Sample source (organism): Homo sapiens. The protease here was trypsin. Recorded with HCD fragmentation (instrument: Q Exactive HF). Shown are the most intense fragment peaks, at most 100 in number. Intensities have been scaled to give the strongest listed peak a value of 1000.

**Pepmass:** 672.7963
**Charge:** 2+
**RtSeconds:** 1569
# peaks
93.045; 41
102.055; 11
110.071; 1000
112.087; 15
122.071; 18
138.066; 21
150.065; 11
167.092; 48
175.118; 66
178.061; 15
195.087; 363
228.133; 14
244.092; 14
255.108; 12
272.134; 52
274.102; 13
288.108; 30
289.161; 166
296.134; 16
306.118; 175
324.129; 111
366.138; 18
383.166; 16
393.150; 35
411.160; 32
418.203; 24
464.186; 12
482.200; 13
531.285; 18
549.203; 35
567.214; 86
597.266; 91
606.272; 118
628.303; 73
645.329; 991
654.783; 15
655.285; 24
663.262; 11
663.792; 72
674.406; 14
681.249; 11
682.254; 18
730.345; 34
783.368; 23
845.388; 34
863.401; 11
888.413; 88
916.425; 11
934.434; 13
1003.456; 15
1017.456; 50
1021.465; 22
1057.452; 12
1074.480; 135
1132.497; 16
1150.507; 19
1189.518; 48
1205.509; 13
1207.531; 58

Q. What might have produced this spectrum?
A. HGESAW[+31.9898]NLENR, 0.90

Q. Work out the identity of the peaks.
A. 102.055: E immonium | 110.071: H immonium | 112.087: R-NH3 immonium | 167.092: a2 | 175.118: y1 | 195.087: b2 | 228.133: internal NL | 244.092: internal EN | 272.134: y2-NH3 | 274.102: internal GES | 289.161: y2 | 296.134: a3 | 306.118: b3-H2O | 324.129: b3 | 383.166: a4 | 393.150: b4-H2O | 411.160: b4 | 418.203: y3 | 464.186: b5-H2O | 482.200: b5 | 531.285: y4 | 628.303: y5-NH3 | 645.329: y5 | 663.792: parent-H2O++ | 682.254: b6-H2O | 845.388: y6-H2O | 863.401: y6 | 916.425: y7-H2O | 934.434: y7 | 1003.456: y8-H2O | 1021.465: y8 | 1132.497: y9-H2O | 1150.507: y9 | 1189.518: y10-H2O | 1207.531: y10

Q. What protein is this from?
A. Phosphoglycerate mutase 1 (PGAM1, P18669), residues 11 to 21.

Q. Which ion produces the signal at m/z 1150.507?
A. At m/z 1150.507: y9, corresponding to the last 9 residues (ESAWNLENR), charge 1+.